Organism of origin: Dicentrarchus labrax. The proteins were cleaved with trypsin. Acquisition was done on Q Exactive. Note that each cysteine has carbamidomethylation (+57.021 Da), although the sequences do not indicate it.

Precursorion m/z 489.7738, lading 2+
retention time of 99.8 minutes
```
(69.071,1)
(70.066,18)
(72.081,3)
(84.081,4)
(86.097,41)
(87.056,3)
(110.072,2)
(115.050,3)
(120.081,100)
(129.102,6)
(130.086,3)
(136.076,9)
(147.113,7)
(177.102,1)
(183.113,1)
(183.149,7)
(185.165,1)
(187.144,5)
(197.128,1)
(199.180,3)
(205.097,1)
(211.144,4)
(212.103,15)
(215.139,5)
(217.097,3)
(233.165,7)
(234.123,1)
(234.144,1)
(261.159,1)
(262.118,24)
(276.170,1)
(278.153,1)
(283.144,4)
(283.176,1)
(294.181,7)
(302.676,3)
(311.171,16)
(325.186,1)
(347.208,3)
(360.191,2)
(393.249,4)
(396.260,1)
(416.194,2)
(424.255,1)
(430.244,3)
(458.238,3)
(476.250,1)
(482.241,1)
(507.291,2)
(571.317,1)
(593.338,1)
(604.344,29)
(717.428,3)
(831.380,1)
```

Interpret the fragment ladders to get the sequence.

Neutral mass 977.533 Da (precursor m/z 489.7738, 2+).

Reading the y ions from the C-terminus, with water plus a proton (19.018) as the start:
y1 147.113: +128.095 = K
y2 294.181: +147.068 = F
y3 393.249: +99.068 = V
y4 507.291: +114.042 = N
y5 604.344: +97.053 = P
y6 717.428: +113.084 = L/I
Step from the last y ion to MH+: 261.11 = a gap consistent with F + N

Here is the b series, read from the N-terminus and starting from a proton (1.007):
b(n) 115.050: +114.043 = a mass that would fit N, or G + G
b(n) 262.118: +147.068 = F

Combined: (114.043 Da)FLPNVFK. These steps give only the mass of each gap. Any L could be I.

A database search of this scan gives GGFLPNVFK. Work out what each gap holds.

GG weighs 114.043, for the gap of 114.043.
The peptide's calculated mass is 977.533 Da.

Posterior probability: 99%
Assigned peaks: 120.081 [immonium F], 86.097 [immonium L/I], 604.344 [y5], 262.118 [b3], 70.066 [immonium P], 311.171 [int. PNV], 212.103 [int. PN], 233.165 [int. FL-CO], 294.181 [y2], 147.113 [y1], 183.149 [int. LP-CO], 129.102 [y1-H2O], 211.144 [int. LP], 84.081 [immonium K-NH3], 393.249 [y3], 458.238 [int. PNVF], 717.428 [y6], 130.086 [y1-NH3], 72.081 [immonium V], 87.056 [a2], 115.050 [b2], 302.676 [y5++], 507.291 [y4], 234.123 [a3], 261.159 [int. FL], 205.097 [int. GF], 276.170 [y2-H2O], 325.186 [int. LPN], 424.255 [int. LPNV], 177.102 [int. GF-CO]